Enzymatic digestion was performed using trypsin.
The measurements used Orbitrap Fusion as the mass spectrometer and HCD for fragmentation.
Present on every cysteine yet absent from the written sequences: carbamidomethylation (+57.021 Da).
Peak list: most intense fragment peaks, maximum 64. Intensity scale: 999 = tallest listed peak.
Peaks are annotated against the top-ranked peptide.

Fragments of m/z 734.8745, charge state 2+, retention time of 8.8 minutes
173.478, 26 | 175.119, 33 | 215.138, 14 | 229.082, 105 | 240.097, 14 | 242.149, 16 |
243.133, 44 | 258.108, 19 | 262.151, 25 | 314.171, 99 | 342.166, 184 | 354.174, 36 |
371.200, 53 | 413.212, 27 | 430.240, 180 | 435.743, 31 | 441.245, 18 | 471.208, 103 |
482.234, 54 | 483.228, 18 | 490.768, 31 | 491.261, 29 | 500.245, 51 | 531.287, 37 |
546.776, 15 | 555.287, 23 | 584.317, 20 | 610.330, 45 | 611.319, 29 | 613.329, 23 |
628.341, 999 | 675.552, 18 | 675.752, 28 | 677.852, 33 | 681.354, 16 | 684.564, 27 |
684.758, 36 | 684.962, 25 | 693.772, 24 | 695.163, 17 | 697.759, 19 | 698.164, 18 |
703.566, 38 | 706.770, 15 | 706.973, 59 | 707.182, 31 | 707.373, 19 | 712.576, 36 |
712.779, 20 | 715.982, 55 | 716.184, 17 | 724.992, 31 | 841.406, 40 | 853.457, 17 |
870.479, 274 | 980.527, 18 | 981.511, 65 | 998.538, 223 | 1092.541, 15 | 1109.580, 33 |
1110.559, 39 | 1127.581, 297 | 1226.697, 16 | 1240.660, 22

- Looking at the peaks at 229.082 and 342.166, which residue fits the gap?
  Between the peaks lies a gap of 113.084, matching leucine or isoleucine (L/I), for which the residue mass is 113.084.

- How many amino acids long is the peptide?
  12 residues in total.

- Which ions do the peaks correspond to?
  y6 (628.34), y9 (1127.58), y7 (870.48), y8 (998.54), b3 (342.17), y4 (430.24), b2 (229.08), b4 (471.21), a3 (314.17), y8-NH3 (981.51), internal EQK(+114.04)-H2O (482.23), internal EQK(+114.04) (500.25), y6-H2O (610.33), internal EI (243.13), b6 (841.41), y9-NH3 (1110.56), y5 (531.29), y1 (175.12), y8-H2O++ (490.77), y7++ (435.74), y6-NH3 (611.32), y8-NH3++ (491.26), y4-NH3 (413.21), y2 (262.15), y9-H2O++ (555.29), internal IEQK(+114.04) (613.33), y10 (1240.66), internal EQ (258.11), internal K(+114.04)PT (441.25), y8-H2O (980.53), y7-NH3 (853.46), internal EI-CO (215.14), internal EQ-H2O (240.10)

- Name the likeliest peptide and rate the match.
  (+42.01)-GEIEQK(+114.04)PTPASR
Reliability: almost certain, 99%
Lower-ranked matches: -

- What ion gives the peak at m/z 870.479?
  For m/z 870.479, the assignment is y7: the last 7 residues (KPTPASR), charge 1+.

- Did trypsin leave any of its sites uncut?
  The peptide contains none.

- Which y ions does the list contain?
  y1, y2, y4, y5, y6, y7, y8, y9 and y10.

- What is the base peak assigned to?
  m/z 628.341 represents y6, namely the last 6 residues (PTPASR), charge 1+.